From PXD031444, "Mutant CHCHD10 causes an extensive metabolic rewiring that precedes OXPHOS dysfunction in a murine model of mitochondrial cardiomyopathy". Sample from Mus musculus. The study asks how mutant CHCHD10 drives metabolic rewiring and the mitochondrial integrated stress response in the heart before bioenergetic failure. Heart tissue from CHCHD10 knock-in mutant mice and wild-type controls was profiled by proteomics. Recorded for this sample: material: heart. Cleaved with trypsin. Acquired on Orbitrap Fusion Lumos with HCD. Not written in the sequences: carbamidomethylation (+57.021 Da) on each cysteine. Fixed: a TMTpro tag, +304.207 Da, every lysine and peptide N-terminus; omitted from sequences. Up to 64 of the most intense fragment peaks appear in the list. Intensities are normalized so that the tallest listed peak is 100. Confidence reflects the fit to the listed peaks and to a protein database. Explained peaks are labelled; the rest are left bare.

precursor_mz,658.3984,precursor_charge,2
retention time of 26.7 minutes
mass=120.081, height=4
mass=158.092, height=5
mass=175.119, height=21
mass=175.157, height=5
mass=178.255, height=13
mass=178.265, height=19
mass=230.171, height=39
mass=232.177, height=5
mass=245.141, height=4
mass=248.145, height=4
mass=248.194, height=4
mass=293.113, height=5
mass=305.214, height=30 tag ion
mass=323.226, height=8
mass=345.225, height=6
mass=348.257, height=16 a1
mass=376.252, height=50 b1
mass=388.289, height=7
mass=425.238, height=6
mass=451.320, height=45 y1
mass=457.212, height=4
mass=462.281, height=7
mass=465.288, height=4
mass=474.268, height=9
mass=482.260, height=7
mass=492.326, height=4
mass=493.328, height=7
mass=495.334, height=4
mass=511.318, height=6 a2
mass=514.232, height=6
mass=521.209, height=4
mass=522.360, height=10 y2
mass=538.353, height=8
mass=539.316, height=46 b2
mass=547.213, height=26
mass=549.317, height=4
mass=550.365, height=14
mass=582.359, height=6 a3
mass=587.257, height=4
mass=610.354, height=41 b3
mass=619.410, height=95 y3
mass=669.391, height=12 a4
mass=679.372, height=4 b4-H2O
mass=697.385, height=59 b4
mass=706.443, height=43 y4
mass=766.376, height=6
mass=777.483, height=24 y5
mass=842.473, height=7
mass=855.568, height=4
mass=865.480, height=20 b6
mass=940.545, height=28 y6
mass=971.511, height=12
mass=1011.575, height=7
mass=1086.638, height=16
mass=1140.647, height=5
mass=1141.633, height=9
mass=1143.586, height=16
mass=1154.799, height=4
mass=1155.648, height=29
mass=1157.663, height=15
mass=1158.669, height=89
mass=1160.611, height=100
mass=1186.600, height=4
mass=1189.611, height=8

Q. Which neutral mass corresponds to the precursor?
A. The neutral mass is 1314.782 Da, from (m/z − 1.00728) × 2.

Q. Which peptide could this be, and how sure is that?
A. AYASPAK, probability 0.99

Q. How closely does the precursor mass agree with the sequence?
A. The calculated m/z equals 658.3969; accordingly, the error equals +2.3 ppm.

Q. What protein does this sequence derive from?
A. Glutamine amidotransferase-like class 1 domain-containing protein 1 (Gatd1, Q8BFQ8), residues 71 to 77.

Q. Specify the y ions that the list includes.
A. y1, y2, y3, y4, y5 and y6.